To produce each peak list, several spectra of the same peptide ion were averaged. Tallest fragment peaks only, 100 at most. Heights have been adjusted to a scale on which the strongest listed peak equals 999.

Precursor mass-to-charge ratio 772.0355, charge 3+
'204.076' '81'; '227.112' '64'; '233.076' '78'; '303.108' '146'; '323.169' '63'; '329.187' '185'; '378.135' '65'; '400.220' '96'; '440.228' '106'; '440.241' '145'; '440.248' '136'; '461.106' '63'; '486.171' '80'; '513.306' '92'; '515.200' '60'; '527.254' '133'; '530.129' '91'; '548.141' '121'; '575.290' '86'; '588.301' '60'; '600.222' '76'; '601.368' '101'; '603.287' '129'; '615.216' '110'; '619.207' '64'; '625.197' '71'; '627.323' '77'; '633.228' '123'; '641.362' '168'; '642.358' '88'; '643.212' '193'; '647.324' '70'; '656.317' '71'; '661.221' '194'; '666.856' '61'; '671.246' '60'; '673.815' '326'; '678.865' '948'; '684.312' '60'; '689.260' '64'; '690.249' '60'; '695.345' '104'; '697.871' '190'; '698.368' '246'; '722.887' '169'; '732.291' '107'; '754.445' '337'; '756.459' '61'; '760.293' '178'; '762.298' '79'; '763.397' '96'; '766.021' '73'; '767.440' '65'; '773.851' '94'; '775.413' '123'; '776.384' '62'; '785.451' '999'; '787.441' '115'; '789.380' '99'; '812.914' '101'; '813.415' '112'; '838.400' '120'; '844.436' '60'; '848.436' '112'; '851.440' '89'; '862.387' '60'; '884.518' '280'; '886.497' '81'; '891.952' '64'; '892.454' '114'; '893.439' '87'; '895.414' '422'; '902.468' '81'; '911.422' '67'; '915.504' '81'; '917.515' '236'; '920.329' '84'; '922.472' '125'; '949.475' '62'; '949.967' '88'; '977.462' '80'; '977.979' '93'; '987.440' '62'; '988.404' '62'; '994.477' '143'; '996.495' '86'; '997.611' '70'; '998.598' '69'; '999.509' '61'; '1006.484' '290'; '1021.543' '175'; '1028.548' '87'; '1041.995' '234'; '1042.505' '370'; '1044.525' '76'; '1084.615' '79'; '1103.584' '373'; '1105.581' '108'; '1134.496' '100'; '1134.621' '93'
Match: C(cam)AAGGN(deam)SATEPYIVAHNFLLAH, probability 99%
PTMs: carbamidomethylation on C1 and deamidation on N6
Chemical formula: C102H152N28O32S
Calculated mass: 2313.0848 Da
Intensity explained: 23%
Fragment matches: 227.112 is y2, 851.440 is y7, 922.472 is y8, 1021.543 is y9, 1134.621 is y10, 697.871 is y12++, 812.914 is y14++, 848.436 is y15++, 891.952 is y16++, 949.475 is y17++, 977.979 is y18++, 1006.484 is y19++, 1041.995 is y20++, 303.108 is b3, 619.207 is b7, 690.249 is b8, 920.329 is b10, 204.076 is a2, 766.021 is parent-H2O+++, 698.368 is y12++ isotope, 813.415 is y14++ isotope, 892.454 is y16++ isotope, 949.967 is y17++ isotope, 1042.505 is y20++ isotope

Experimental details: The sample originates from Zea mays. Precursor fragmentation: CID.